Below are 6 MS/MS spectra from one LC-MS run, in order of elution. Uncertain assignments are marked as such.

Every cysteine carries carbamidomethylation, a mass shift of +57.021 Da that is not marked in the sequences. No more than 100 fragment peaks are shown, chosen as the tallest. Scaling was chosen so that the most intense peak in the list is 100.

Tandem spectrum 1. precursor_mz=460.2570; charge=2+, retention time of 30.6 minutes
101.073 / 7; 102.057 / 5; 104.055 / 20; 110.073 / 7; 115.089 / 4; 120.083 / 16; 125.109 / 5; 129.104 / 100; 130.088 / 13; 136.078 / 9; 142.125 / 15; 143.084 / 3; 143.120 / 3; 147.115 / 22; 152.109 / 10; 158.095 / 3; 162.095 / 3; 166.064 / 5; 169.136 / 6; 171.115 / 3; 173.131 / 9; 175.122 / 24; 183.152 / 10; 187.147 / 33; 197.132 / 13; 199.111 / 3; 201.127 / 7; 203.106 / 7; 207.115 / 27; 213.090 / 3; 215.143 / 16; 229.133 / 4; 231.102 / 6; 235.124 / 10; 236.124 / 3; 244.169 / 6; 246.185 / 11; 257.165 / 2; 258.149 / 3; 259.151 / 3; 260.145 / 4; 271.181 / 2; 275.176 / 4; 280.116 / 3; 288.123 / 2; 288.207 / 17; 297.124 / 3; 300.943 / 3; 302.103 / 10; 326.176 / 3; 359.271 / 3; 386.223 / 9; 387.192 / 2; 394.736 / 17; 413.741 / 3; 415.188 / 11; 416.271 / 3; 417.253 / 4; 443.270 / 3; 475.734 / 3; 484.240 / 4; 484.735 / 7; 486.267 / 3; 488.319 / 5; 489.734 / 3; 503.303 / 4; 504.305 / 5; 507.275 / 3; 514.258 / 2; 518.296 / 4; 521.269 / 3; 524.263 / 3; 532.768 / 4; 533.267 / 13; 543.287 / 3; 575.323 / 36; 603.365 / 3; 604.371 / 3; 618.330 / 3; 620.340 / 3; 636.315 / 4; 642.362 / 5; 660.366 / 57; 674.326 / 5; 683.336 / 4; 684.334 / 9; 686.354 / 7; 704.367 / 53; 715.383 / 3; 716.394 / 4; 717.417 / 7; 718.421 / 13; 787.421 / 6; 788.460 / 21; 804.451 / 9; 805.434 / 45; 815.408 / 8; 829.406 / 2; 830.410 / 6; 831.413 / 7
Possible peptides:
* LTEGTELR with an M+1 precursor, probability 0.90
Molecular formula: C38H67N11O15
Observed mass: 918.499 Da (M+1 peak)
Order not shown by the fragments: L1-T2
Fragment assignments: 175.122 is y1, 288.207 is y2, 417.253 is y3, 518.296 is y4, 575.323 is y5, 704.367 is y6, 215.143 is b2, 158.095 is y1-NH3, 271.181 is y2-NH3, 686.354 is y6-H2O, 197.132 is b2-H2O, 326.176 is b3-H2O, 187.147 is a2, 288.123 is internal-TEG, 102.057 is Imm-E

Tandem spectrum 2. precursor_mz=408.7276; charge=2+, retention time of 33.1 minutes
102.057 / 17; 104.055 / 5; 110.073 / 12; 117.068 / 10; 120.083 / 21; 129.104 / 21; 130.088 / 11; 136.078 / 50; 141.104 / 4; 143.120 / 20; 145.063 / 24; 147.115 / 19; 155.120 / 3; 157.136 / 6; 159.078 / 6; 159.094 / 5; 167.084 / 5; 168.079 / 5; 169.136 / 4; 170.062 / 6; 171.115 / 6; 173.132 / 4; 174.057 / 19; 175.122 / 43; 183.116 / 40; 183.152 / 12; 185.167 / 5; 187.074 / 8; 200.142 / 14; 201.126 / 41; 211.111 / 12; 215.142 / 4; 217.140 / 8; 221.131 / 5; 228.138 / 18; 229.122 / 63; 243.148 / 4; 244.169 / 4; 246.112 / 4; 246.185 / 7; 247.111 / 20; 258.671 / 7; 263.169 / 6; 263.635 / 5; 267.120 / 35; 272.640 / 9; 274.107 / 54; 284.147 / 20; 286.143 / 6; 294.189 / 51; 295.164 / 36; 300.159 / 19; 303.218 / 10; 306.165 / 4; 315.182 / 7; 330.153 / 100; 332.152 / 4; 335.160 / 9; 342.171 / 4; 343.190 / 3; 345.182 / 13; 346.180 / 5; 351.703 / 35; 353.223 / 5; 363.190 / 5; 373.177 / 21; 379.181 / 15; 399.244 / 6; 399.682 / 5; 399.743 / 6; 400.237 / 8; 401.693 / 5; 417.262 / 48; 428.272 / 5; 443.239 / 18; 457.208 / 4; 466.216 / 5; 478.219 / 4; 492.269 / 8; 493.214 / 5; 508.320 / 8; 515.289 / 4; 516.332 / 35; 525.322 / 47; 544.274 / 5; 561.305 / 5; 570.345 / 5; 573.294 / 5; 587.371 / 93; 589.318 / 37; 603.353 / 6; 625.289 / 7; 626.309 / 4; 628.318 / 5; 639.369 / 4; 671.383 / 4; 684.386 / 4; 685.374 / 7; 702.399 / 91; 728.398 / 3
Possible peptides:
* SGYYVVK with an M+1 precursor, probability 0.75
Observed mass: 815.441 Da (M+1 peak)
Fragment assignments: 147.115 is y1, 246.185 is y2, 508.320 is y4, 671.383 is y5, 145.063 is b2, 129.104 is y1-H2O, 130.088 is y1-NH3, 117.068 is a2, 136.078 is Imm-Y

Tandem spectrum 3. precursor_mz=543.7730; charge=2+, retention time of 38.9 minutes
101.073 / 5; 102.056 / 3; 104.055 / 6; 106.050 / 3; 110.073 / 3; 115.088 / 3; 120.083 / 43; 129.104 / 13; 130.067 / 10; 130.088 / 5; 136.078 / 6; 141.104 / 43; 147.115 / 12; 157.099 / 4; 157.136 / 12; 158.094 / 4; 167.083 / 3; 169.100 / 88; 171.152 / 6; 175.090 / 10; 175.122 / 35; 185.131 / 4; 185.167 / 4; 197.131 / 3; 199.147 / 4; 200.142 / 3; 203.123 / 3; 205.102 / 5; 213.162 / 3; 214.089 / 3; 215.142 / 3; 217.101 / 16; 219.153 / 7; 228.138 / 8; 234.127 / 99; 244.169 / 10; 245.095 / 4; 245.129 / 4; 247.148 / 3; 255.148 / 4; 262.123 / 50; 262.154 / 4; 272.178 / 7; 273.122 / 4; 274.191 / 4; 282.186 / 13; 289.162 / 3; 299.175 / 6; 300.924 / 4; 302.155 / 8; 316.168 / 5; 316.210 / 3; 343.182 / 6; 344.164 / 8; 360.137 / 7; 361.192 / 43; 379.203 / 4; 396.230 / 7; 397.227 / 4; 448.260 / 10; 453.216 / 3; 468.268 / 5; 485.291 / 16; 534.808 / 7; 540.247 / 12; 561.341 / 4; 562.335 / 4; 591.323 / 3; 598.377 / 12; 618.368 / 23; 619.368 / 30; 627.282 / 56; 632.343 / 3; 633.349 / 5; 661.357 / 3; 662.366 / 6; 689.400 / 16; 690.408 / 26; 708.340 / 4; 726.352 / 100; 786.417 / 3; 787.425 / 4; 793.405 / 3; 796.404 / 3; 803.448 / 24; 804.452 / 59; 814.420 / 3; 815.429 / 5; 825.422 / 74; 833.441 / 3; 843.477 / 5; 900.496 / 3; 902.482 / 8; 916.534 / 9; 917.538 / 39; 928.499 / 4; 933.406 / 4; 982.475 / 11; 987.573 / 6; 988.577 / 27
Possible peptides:
* NFVVSSYDR, probability 0.99
Molecular formula: C48H71N13O16
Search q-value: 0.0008
Observed mass: 1085.531 Da
Order not shown by the fragments: N1-F2, Y7-D8
Fragment assignments: 175.122 is y1, 453.216 is y3, 540.247 is y4, 627.282 is y5, 726.352 is y6, 825.422 is y7, 262.123 is b2, 361.192 is b3, 158.094 is y1-NH3, 273.122 is y2-NH3, 708.340 is y6-H2O, 245.095 is b2-NH3, 343.182 is b3-H2O, 344.164 is b3-NH3, 234.127 is a2, 171.152 is internal-VV-CO, 199.147 is internal-VV, 219.153 is internal-FV-CO, 247.148 is internal-FV, 120.083 is Imm-F, 136.078 is Imm-Y

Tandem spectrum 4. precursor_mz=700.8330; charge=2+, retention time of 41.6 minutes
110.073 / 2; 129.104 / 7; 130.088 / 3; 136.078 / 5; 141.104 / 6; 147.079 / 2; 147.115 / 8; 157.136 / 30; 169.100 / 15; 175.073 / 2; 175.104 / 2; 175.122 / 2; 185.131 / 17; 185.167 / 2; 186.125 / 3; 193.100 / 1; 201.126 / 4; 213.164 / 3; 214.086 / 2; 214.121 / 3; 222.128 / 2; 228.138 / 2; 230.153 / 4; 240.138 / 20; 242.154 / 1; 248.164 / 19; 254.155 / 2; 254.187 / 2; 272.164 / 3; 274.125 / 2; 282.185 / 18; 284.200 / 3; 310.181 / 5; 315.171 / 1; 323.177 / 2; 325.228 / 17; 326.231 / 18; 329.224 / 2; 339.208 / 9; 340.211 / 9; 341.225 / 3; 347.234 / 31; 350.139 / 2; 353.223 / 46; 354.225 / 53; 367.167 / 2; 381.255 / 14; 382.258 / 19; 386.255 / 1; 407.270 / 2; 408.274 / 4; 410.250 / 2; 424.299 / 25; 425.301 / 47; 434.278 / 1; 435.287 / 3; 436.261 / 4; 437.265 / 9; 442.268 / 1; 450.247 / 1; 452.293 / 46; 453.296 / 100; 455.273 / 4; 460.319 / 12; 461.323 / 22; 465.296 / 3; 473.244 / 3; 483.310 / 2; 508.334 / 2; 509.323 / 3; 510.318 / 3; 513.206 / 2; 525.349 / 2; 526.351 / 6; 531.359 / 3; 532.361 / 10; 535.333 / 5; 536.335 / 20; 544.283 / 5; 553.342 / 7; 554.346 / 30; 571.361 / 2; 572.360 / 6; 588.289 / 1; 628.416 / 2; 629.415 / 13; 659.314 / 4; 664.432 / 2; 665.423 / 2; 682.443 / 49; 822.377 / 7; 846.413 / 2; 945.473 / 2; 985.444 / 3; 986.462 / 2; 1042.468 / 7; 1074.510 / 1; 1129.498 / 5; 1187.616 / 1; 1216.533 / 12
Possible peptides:
* ALSSGYYDAYYK, probability 0.90
Molecular formula: C66H89N13O21
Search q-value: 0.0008
Observed mass: 1399.651 Da
Order not shown by the fragments: A1-L2
Fragment assignments: 147.115 is y1, 310.181 is y2, 473.244 is y3, 544.283 is y4, 659.314 is y5, 822.377 is y6, 985.444 is y7, 1042.468 is y8, 1129.498 is y9, 1216.533 is y10, 185.131 is b2, 272.164 is b3, 129.104 is y1-H2O, 130.088 is y1-NH3, 254.155 is b3-H2O, 157.136 is a2, 136.078 is Imm-Y

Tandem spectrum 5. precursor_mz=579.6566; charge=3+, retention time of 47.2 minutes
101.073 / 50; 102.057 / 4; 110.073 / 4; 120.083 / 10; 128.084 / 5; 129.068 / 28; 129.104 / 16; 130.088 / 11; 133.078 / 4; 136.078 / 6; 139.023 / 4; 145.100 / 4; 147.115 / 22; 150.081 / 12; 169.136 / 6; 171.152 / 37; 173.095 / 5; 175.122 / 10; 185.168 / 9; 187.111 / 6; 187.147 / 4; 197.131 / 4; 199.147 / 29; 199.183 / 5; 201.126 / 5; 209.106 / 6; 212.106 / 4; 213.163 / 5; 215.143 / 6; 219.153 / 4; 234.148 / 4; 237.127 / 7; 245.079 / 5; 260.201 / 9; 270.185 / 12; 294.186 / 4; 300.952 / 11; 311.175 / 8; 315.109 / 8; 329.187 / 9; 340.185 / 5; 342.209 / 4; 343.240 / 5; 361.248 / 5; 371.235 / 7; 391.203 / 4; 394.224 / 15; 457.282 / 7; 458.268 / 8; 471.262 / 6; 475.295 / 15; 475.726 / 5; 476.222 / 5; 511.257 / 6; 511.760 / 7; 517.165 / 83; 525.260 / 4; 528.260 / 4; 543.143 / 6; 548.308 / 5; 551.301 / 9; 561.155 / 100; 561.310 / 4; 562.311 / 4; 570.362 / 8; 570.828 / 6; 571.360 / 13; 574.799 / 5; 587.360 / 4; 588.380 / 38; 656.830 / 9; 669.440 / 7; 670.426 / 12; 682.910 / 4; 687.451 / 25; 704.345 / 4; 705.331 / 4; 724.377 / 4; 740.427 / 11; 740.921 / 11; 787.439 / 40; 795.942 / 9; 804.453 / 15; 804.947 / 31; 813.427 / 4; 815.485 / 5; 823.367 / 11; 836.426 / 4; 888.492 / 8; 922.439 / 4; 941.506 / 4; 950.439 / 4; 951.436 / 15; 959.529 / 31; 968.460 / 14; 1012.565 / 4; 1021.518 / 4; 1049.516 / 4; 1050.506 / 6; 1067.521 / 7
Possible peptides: unknown
Observed mass: 1735.948 Da

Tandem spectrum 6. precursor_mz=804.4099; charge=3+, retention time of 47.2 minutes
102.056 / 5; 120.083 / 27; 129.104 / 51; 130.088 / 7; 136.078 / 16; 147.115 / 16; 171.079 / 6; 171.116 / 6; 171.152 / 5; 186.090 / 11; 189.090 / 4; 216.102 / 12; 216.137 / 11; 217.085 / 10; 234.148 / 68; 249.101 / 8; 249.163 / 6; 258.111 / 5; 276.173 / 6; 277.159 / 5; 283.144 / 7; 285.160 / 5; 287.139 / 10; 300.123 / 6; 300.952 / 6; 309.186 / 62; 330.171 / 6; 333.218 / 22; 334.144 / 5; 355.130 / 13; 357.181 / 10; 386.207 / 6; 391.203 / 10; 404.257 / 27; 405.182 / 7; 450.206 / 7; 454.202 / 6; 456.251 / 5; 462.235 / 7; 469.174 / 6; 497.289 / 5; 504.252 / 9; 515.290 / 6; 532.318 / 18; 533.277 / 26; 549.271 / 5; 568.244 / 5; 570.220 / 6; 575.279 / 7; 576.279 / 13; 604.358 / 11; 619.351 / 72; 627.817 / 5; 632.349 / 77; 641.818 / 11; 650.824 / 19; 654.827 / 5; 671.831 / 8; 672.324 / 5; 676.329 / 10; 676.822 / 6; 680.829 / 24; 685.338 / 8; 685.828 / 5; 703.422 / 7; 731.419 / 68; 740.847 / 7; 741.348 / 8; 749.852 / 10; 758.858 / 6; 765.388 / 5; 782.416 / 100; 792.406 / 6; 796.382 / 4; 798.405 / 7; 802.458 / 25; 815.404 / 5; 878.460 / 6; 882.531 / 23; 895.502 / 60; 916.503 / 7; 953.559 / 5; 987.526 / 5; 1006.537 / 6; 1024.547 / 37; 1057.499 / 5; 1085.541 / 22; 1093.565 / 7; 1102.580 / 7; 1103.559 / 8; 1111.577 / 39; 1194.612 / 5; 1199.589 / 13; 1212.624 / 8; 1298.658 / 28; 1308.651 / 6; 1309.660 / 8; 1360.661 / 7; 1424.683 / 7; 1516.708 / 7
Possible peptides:
* KFDAAVVANADN(-17.03)TSELYSQAVSK, probability 0.70
Observed mass: 2410.208 Da
Fragment assignments: 147.115 is y1, 234.148 is y2, 333.218 is y3, 404.257 is y4, 532.318 is y5, 619.351 is y6, 782.416 is y7, 895.502 is y8, 1024.547 is y9, 1111.577 is y10, 1212.624 is y11, 1424.683 is y13, 276.173 is b2, 391.203 is b3, 533.277 is b5, 632.349 is b6, 731.419 is b7, 802.458 is b8, 916.503 is b9, 1199.589 is b12, 650.824 is b13²⁺, 1516.708 is b15, 758.858 is b15²⁺, 815.404 is b16²⁺, 129.104 is y1-H2O, 130.088 is y1-NH3, 216.137 is y2-H2O, 515.290 is y5-NH3, 765.388 is y7-NH3, 1006.537 is y9-H2O, 1093.565 is y10-H2O, 1194.612 is y11-H2O, 796.382 is y15-H2O²⁺, 1085.541 is b11-NH3, 641.818 is b13-H2O²⁺, 685.338 is b14-H2O²⁺, 685.828 is b14-NH3²⁺, 749.852 is b15-H2O²⁺, 604.358 is a6, 703.422 is a7, 798.405 is precursor-H2O³⁺, 171.079 is internal-TS-H2O, 171.116 is internal-AV, 186.090 is internal-AN, 189.090 is internal-TS, 216.102 is internal-SQ, 217.085 is internal-SE, 249.163 is internal-LY-CO, 258.111 is internal-DAA, 277.159 is internal-LY, 285.160 is internal-VAN, 287.139 is internal-SQA, 330.171 is internal-SEL, 334.144 is internal-FDA, 357.181 is internal-DAAV, 386.207 is internal-SQAV, 405.182 is internal-FDAA, 450.206 is internal-YSQA, 102.056 is Imm-E, 120.083 is Imm-F, 136.078 is Imm-Y

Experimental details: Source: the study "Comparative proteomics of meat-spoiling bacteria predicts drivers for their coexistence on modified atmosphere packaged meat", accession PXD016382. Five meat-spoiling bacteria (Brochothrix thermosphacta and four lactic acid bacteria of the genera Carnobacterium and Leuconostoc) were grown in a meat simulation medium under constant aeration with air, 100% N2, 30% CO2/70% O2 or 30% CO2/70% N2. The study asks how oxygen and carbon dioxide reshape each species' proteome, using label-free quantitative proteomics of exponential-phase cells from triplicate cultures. Recorded for this sample: material: bacterial cells; medium: meat simulation medium; time: exponential growth phase. Protease used: trypsin. Recorded with HCD fragmentation (instrument: Q Exactive HF-X).